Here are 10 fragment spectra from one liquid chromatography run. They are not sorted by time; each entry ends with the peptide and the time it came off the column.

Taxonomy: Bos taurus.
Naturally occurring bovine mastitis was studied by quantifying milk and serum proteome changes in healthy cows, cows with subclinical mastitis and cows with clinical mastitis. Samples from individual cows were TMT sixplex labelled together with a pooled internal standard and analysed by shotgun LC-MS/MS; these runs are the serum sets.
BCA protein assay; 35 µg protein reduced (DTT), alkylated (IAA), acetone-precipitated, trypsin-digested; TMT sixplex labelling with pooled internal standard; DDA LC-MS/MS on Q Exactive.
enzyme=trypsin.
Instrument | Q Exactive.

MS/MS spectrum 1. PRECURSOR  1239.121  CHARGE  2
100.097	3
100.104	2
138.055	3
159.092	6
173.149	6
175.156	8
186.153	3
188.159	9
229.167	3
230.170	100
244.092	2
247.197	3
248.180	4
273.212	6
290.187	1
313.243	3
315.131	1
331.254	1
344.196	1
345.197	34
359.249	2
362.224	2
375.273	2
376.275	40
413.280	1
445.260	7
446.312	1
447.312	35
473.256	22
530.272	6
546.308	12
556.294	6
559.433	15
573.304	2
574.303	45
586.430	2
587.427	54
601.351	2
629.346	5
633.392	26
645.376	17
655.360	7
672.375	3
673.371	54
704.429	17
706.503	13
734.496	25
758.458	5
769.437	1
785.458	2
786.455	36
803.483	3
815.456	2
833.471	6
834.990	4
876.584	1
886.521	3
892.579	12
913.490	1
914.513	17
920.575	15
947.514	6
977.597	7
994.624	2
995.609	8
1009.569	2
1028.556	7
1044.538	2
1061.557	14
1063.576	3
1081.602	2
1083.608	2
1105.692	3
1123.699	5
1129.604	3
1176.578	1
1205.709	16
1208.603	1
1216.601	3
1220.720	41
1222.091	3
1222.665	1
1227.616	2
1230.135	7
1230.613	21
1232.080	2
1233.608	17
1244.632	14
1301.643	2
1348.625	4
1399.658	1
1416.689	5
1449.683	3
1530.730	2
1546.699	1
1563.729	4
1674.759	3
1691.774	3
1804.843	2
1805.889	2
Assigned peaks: y1+ +K(tmt) (376.275); y2+ +A (447.312); y3+ +W (633.392); y4+ +A (704.429); y5+ +E (833.471); y6+ +N (947.514); y7+ +N (1061.557); y8+ +N(deam) (1176.578); y9+ +G (1233.608); y10+ +D (1348.625); y11+ +T (1449.683); y12+ +N (1563.729); y13+ +Q (1691.774); b1+ +(tmt)-D (345.197); b2+ +Q (473.256); b3+ +T (574.303); b4+ +V (673.371); b5+ +I (786.455); b6+ +Q (914.513); b7+ +N (1028.556); b8+ +T (1129.604); b9+ +D (1244.632); b10+ +G (1301.643); b11+ +N(deam) (1416.689); b12+ +N (1530.730); y1-NH3+ (359.249); y5-H2O+ (815.456); y7-NH3+ (1044.538); y12-NH3+ (1546.699); y13-NH3+ (1674.759); b3-H2O+ (556.294); b4-H2O+ (655.360); b9-NH3+ (1227.616); b11-NH3+ (1399.658); a2+ (445.260); a3+ (546.308); a4+ (645.376); a5+ (758.458); a6+ (886.521); prec-NH3++ (1230.613); internal-NE (244.092); internal-NEA (315.131); Imm-W (159.092); cleaved tag (230.170)
Putative IDs:
1. (tmt)-DQTVIQNTDGN(deam)NNEAWAK(tmt): 0.99
Eluted at 71.6 min

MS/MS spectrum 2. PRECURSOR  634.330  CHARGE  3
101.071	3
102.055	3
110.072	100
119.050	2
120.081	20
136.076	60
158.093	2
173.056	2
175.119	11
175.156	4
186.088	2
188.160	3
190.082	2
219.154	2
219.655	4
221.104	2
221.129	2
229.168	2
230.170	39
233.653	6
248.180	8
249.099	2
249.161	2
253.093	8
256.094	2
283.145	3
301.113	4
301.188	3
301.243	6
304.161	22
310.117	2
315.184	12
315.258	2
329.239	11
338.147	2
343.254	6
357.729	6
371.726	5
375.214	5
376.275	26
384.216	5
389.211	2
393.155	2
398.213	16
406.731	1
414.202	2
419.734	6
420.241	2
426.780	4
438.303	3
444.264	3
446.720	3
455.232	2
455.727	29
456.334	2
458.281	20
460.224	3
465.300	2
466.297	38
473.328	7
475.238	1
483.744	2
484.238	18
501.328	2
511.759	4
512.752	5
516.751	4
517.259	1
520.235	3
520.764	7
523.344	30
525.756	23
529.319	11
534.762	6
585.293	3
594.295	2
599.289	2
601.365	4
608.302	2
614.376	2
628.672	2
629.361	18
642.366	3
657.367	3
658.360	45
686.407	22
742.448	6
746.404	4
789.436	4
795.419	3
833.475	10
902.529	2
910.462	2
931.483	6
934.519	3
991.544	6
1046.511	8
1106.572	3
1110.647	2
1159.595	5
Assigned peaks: y1+ +K(tmt) (376.275); y2+ +F (523.344); y3+ +Y (686.407); y4+ +F (833.475); y5+ +T (934.519); y6+ +G (991.544); y7+ +D (1106.572); b1+ +(tmt)-L (343.254); b2+ +N(deam) (458.281); b3+ +A (529.319); b4+ +E (658.360); b5+ +H (795.419); b5++ (398.213); b6++ +D (455.727); b7++ +G (484.238); b8++ +T (534.762); b5-H2O++ (389.211); b6-H2O++ (446.720); b8-H2O++ (525.756); b9-H2O++ (599.289); a1+ (315.258); a3+ (501.328); internal-DG (173.056); internal-HD (253.093); internal-HDG (310.117); internal-AEH (338.147); Imm-E (102.055); Imm-H (110.072); Imm-F (120.081); Imm-Y (136.076); cleaved tag (230.170)
Putative IDs:
1. (tmt)-LN(deam)AEHDGTFYFK(tmt): 0.99
Eluted at 79.0 min

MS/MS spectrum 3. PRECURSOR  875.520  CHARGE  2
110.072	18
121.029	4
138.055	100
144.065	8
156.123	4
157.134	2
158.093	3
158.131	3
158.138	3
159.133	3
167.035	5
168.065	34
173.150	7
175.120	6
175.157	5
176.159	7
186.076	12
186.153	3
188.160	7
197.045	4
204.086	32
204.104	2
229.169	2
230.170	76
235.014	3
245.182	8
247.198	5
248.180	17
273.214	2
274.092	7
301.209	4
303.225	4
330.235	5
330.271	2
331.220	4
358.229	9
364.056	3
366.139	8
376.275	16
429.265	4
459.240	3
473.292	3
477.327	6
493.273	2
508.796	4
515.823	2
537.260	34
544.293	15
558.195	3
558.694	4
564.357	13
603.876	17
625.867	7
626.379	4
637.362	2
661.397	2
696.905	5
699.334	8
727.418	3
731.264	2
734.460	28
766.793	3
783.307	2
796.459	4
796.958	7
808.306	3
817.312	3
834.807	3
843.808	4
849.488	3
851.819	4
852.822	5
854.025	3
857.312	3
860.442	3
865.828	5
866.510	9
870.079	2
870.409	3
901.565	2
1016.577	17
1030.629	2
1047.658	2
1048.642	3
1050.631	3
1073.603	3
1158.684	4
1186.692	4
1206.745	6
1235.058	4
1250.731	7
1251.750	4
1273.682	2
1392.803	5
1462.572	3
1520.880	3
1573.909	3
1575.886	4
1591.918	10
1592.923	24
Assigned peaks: y1+ +K(tmt) (376.275); y2+ +T (477.327); y3+ +S (564.357); y5+ +GI (734.460); y6+ +N(deam) (849.488); y7+ +K(tmt) (1206.745); y7++ (603.876); y8++ +D (661.397); y9+ +A (1392.803); y9++ (696.905); b1+ +(tmt)-Q (358.229); b2+ +A (429.265); b3+ +D (544.293); b4+ +K(tmt) (901.565); b5+ +N(deam) (1016.577); b5++ (508.796); b6+ +G (1073.603); b7+ +I (1186.692); b8++ +S (637.362); a1+ (330.235); a7+ (1158.684); prec-H2O++ (866.510); cleaved tag (230.170)
Putative IDs:
1. (tmt)-QADK(tmt)N(deam)GISTK(tmt): 0.99
Eluted at 52.8 min

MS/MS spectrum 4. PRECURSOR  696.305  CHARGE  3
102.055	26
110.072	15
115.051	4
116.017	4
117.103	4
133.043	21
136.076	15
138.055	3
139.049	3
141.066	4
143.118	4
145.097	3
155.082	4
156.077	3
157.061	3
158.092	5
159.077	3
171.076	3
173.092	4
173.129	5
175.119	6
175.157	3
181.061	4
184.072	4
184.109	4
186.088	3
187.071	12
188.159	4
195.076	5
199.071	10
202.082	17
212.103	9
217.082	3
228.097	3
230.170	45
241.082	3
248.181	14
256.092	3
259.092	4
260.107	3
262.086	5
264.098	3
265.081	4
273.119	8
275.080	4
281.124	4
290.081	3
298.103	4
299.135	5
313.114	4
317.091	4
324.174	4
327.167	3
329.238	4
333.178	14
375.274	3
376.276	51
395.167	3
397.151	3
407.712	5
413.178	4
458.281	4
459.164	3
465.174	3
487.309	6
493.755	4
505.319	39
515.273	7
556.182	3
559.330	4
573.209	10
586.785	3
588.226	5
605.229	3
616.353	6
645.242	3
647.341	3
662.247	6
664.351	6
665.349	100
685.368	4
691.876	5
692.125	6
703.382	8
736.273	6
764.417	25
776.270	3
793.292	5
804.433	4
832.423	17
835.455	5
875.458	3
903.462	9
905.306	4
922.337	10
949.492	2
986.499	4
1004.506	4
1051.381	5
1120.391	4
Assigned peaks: y1+ +K(tmt) (376.276); y2+ +E (505.319); y3+ +C(cam) (665.349); y3++ (333.178); y4+ +V (764.417); y5+ +A (835.455); y6+ +N (949.492); b2+ +NP (212.103); b3+ +S (299.135); b4+ +N (413.178); b5+ +C(cam) (573.209); b6+ +Y (736.273); b7+ +G (793.292); b8+ +E (922.337); b9+ +E (1051.381); y2-H2O+ (487.309); y3-H2O+ (647.341); y3-H2O++ (324.174); b2-NH3+ (195.076); b3-H2O+ (281.124); b4-H2O+ (395.167); b5-NH3+ (556.182); b7-NH3+ (776.270); b8-NH3+ (905.306); b10-H2O+ (1120.391); a2+ (184.109); internal-NA-CO (158.092); internal-GE-CO (159.077); internal-SN-H2O (184.072); internal-NA (186.088); internal-GE (187.071); internal-ES-H2O (199.071); internal-SN (202.082); internal-ES (217.082); internal-EE-H2O (241.082); internal-EE (259.092); internal-VC(cam) (260.107); internal-C(cam)E-CO (262.086); internal-SNA (273.119); internal-NC(cam) (275.080); internal-C(cam)E (290.081); internal-PSNC(cam) (459.164); Imm-E (102.055); Imm-C(cam) (133.043); Imm-Y (136.076); cleaved tag (230.170)
Putative IDs:
1. NPSNC(cam)YGEESNAVC(cam)EK(tmt): 0.99
Eluted at 54.4 min

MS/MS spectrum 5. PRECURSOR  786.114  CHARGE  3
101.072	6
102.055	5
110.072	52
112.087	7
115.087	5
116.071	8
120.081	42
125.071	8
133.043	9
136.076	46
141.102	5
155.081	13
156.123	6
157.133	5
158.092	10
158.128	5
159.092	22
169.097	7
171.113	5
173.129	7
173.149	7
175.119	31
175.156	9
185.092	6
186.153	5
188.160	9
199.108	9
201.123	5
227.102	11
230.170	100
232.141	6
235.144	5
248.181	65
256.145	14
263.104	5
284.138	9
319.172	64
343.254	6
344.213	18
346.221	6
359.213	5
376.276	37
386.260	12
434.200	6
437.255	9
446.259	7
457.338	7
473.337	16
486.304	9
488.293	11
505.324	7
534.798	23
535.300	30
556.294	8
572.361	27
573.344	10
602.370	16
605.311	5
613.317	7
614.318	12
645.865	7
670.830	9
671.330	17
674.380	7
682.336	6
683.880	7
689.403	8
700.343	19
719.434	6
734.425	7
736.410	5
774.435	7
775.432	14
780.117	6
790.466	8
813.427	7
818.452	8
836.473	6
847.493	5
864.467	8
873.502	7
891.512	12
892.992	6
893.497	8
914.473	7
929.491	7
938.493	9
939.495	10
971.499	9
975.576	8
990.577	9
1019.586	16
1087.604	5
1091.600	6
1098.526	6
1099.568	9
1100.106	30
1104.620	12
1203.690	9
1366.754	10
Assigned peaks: y1+ +R (175.119); y2+ +G (232.141); y3+ +S (319.172); y4+ +D (434.200); y7+ +AIK(tmt) (975.576); y7++ (488.293); y8+ +E (1104.620); y9+ +V (1203.690); y10+ +Y (1366.754); y10++ (683.880); y14++ (892.992); b2+ +VK(tmt) (457.338); b3+ +D (572.361); b4+ +F (719.434); b5+ +A (790.466); b6+ +T (891.512); b6++ (446.259); b7+ +V (990.577); b14++ (1019.586); y1-NH3+ (158.092); y5-NH3+ (774.435); y8-NH3+ (1087.604); y12-NH3++ (775.432); b6-H2O+ (873.502); b6-H2O++ (437.255); prec-H2O+++ (780.117); Imm-E (102.055); Imm-R-NH3 (112.087); Imm-F (120.081); Imm-Y (136.076); cleaved tag (230.170); y14++ M+1 (893.497)
Putative IDs:
1. VK(tmt)DFATVYVEAIK(tmt)DSGR: 0.99
Eluted at 85.0 min

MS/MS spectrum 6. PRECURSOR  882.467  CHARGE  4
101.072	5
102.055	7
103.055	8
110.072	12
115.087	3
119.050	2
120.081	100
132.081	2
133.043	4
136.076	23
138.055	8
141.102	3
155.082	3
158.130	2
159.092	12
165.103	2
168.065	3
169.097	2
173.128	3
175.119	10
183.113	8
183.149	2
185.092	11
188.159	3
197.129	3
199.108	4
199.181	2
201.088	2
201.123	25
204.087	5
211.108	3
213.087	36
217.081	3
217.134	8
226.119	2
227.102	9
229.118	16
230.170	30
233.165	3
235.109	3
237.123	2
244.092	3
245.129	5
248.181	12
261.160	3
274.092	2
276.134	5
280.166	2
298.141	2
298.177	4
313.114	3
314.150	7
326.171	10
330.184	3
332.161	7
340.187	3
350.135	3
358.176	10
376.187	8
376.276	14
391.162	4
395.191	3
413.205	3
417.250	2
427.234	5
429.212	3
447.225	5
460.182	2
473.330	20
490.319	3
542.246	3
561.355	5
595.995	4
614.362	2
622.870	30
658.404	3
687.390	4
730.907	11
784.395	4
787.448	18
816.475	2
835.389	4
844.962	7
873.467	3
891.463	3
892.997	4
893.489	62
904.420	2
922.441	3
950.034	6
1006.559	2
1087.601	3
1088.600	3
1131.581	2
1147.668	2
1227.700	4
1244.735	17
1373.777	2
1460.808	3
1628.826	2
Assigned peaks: y1+ +R (175.119); y9+ (1244.735); y9++ (622.870); y10+ +E (1373.777); y10++ (687.390); y11+ +S (1460.808); y11++ (730.907); y12++ +I (787.448); y13++ +D (844.962); y14++ +P (893.489); y14+++ (595.995); y15++ +I (950.034); b2+ +EV (229.118); b3+ +F (376.187); b4+ +A (447.225); b8+ (891.463); y9-NH3+ (1227.700); y9-NH3++ (614.362); b2-H2O+ (211.108); b3-H2O+ (358.176); b4-H2O+ (429.212); a1+ (102.055); a2+ (201.123); internal-AP-CO (141.102); internal-PG (155.082); internal-AP (169.097); internal-PD-CO (185.092); internal-EP-CO (199.108); internal-PD (213.087); internal-SE (217.081); internal-PF-CO (217.134); internal-EP (227.102); internal-IF-CO (233.165); internal-FS (235.109); internal-QD (244.092); internal-PF (245.129); internal-IF (261.160); internal-FQ (276.134); internal-PFS-H2O (314.150); internal-IPD (326.171); internal-PFS (332.161); internal-DSF (350.135); internal-FQD (391.162); internal-PDIS (413.205); internal-PDISE (542.246); Imm-Q (101.072); Imm-F (120.081); Imm-W (159.092); cleaved tag (230.170)
Putative IDs:
1. EVFAPFSIFQDSFLIPDISEPGTWK(tmt)ISAR: 0.99
Eluted at 120.4 min

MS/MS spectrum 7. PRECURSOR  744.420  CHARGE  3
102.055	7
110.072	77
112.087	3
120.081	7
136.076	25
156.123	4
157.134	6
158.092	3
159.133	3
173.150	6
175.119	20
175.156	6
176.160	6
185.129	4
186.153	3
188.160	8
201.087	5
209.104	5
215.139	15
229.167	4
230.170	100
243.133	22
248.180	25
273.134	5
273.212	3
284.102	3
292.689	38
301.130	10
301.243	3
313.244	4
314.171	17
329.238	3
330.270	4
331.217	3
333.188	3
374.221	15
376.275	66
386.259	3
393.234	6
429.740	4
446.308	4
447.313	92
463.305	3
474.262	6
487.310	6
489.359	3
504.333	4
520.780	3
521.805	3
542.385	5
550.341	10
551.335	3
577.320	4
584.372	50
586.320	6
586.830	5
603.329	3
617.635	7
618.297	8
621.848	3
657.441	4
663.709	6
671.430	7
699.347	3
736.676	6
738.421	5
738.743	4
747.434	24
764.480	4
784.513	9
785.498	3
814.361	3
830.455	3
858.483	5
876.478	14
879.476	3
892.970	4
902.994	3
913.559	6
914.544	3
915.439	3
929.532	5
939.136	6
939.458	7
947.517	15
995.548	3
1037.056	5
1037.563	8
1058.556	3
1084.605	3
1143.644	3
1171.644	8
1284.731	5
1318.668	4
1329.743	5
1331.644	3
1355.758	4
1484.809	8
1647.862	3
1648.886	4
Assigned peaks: y1+ +K(tmt) (376.275); y2+ +A (447.313); y3+ +H (584.372); y3++ (292.689); y4+ +Y (747.434); y4++ (374.221); y5+ +E (876.478); y6+ +A (947.517); y6++ (474.262); y13++ (902.994); y15+++ +AL (663.709); b2+ +LE (243.133); b3+ +A (314.171); b5+ +LK(tmt) (784.513); b6+ +E (913.559); b9+ +GGG (1084.605); b10+ +S (1171.644); b10++ (586.320); b11+ +L (1284.731); b12+ +A (1355.758); b13+ +E (1484.809); b14+ +Y (1647.862); b15++ +H (892.970); y5-H2O++ (429.740); y7-H2O++ (521.805); b10-H2O++ (577.320); a2+ (215.139); prec-H2O+++ (738.421); prec-NH3+++ (738.743); internal-AL-CO (157.134); internal-AL (185.129); internal-EA (201.087); internal-HA (209.104); internal-YH-CO (273.134); internal-YH (301.130); internal-K(tmt)E (487.310); internal-ALK(tmt) (542.385); internal-EALK(tmt) (671.430); Imm-E (102.055); Imm-H (110.072); Imm-Y (136.076); cleaved tag (230.170)
Putative IDs:
1. LEALK(tmt)EGGGSLAEYHAK(tmt): 0.99
Eluted at 62.6 min

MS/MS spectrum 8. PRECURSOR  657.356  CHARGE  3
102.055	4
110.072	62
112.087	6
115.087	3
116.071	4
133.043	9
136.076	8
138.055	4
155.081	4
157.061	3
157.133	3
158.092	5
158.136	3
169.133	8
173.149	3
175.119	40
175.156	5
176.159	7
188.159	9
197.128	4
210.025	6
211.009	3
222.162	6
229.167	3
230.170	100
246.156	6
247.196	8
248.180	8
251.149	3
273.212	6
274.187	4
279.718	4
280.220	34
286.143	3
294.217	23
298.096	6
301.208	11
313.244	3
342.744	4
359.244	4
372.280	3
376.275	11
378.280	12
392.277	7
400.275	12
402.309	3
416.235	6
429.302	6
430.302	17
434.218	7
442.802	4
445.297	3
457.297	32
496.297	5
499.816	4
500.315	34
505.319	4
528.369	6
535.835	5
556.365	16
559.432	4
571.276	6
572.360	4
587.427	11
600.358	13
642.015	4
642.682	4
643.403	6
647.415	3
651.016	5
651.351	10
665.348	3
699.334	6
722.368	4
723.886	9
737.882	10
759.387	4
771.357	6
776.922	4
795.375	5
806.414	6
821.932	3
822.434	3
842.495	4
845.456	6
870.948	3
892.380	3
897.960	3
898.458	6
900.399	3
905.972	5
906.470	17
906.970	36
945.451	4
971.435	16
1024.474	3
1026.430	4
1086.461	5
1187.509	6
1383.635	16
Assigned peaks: y1+ +R (175.119); y2+ +A (246.156); y4+ +HL (496.297); y6+ +N(deam)C(cam) (771.357); y7+ +E (900.399); y8+ +A (971.435); y9+ +D (1086.461); y10+ +T (1187.509); y12+ +PV (1383.635); b1+ +(tmt)-K(tmt) (587.427); b1++ (294.217); b2++ +P (342.744); b3++ +V (392.277); b4++ +T (442.802); b5++ +D (500.315); b6++ +A (535.835); b7++ +E (600.358); b9++ +N(deam)C(cam) (737.882); b10++ +H (806.414); y1-NH3+ (158.092); a1+ (559.432); prec-H2O+++ (651.351); Imm-E (102.055); Imm-H (110.072); Imm-R-NH3 (112.087); Imm-C(cam) (133.043); cleaved tag (230.170)
Putative IDs:
1. (tmt)-K(tmt)PVTDAEN(deam)C(cam)HLAR: 0.99
Eluted at 53.2 min

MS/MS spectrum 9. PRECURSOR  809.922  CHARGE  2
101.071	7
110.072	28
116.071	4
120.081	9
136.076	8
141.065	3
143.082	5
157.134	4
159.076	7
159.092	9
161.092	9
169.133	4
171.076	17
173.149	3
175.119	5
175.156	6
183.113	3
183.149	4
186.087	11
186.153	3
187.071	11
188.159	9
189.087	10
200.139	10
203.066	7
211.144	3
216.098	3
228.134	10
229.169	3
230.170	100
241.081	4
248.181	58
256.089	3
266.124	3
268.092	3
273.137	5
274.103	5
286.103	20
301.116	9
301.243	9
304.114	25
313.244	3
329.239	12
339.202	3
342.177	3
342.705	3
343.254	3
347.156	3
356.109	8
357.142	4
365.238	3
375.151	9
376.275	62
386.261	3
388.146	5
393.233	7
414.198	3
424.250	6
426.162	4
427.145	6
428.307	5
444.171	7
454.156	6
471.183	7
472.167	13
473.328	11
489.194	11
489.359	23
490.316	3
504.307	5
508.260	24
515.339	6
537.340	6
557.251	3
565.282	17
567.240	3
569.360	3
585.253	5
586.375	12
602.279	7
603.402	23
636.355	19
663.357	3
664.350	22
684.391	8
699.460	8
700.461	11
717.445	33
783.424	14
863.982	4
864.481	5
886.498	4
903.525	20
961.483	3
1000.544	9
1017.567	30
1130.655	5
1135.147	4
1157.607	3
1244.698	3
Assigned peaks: y1+ +K(tmt) (376.275); y2+ +L (489.359); y3+ +N (603.402); y4+ +N (717.445); y5+ +W (903.525); y6+ +N (1017.567); y7+ +I (1130.655); y8+ +N (1244.698); b2+ +TS (189.087); b3+ +D (304.114); b4+ +A (375.151); b5+ +N (489.194); b6+ +I (602.279); y3-NH3+ (586.375); y5-NH3+ (886.498); y6-NH3+ (1000.544); b2-H2O+ (171.076); b3-H2O+ (286.103); b4-H2O+ (357.142); b5-H2O+ (471.183); b5-NH3+ (472.167); b6-NH3+ (585.253); a2+ (161.092); a4+ (347.156); internal-SDA (274.103); internal-DAN (301.116); internal-NIN (342.177); internal-SDAN (388.146); internal-DANI (414.198); Imm-W (159.092); cleaved tag (230.170)
Putative IDs:
1. TSDANINWNNLK(tmt): 0.99
Eluted at 73.0 min

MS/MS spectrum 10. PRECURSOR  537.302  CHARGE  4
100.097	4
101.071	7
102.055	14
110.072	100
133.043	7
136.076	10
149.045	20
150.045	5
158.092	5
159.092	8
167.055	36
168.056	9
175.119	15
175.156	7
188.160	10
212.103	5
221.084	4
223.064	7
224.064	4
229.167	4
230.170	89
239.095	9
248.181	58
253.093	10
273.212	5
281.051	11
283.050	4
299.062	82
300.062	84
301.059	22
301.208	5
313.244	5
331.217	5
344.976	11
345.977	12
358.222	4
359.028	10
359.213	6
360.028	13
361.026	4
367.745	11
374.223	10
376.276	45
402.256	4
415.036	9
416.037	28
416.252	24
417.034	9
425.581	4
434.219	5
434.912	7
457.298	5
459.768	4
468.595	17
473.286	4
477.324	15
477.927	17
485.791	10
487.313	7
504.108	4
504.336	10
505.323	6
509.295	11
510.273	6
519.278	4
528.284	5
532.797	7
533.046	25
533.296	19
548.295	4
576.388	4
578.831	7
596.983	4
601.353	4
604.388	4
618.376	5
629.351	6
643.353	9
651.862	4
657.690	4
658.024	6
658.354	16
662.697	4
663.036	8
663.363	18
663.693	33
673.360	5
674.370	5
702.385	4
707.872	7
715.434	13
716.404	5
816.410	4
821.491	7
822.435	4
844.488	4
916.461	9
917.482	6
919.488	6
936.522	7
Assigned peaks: y1+ +K(tmt) (376.276); y2+ +Q (504.336); y3+ +N (618.376); y4+ +P (715.434); y4++ (358.222); y5+ +E (844.488); y8++ +RWE (658.354); b1+ +(tmt)-E (359.213); b3++ +K(tmt)N(deam) (416.252); b6++ +RWE (651.862); b6+++ (434.912); b7+++ +E (477.927); b8+++ +P (510.273); b9+++ +N (548.295); y2-NH3+ (487.313); y3-NH3+ (601.353); b4-NH3++ (485.791); b5-NH3++ (578.831); b6-NH3++ (643.353); b7-NH3++ (707.872); a1+ (331.217); prec-H2O++++ (532.797); prec-NH3++++ (533.046); Imm-Q (101.071); Imm-E (102.055); Imm-W (159.092); cleaved tag (230.170); prec-NH3++++ M+1 (533.296)
Putative IDs:
1. (tmt)-EK(tmt)N(deam)RWEEPNQK(tmt): 0.99
Eluted at 54.8 min